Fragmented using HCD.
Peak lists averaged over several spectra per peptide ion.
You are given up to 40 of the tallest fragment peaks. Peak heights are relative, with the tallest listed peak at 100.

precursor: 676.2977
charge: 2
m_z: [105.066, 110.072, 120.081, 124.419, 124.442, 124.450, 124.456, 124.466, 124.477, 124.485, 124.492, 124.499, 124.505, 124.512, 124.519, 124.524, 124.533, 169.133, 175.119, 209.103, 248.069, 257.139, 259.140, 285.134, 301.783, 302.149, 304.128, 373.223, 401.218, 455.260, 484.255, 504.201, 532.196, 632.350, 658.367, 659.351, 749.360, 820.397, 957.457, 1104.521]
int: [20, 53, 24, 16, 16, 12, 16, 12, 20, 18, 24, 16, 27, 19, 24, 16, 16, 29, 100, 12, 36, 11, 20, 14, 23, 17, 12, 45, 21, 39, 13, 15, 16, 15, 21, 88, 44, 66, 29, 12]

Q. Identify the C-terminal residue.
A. Arginine, symbol R.

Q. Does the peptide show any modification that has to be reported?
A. Yes, record carbamidomethylation on C2.

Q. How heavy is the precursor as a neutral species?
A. The neutral mass is 1350.581 Da, from (m/z − 1.00728) × 2.

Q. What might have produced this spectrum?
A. SC[+57.0215]FHASEMNLR (confidence 99%)

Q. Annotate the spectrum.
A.
mz,ion
110.07,immonium H
120.08,immonium F
175.12,y1
248.07,b2
504.20,a4
532.20,b4
749.36,y6
820.40,y7
957.46,y8
1104.52,y9

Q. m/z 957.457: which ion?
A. The peak at m/z 957.457 is y8: the last 8 residues (HASEMNLR), charge 1+.

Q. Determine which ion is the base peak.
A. The m/z 175.119 peak is y1, meaning the last residue (R), charge 1+.